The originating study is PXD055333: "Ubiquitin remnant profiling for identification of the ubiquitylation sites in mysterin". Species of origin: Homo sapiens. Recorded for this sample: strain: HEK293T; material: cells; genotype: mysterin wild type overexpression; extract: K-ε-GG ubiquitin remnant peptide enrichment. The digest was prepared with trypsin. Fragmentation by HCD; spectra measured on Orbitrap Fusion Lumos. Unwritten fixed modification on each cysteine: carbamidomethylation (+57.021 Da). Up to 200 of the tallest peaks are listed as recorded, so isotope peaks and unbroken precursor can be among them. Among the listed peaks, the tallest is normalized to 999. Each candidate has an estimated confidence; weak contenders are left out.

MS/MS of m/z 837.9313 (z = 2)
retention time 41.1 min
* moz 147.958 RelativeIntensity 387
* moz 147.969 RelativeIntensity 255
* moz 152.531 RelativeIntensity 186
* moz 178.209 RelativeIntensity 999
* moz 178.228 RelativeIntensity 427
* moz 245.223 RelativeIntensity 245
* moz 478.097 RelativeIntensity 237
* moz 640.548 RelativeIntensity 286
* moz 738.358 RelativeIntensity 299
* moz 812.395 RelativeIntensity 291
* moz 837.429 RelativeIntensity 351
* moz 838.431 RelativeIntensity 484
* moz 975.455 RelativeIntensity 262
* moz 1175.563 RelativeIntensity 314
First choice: AVSK[GG]TVYGDQSLHR (60%); another sequence or form (40%)
Peak assignments:
y6-NH3: 738.358
y7: 812.395
y8: 975.455
y10: 1175.563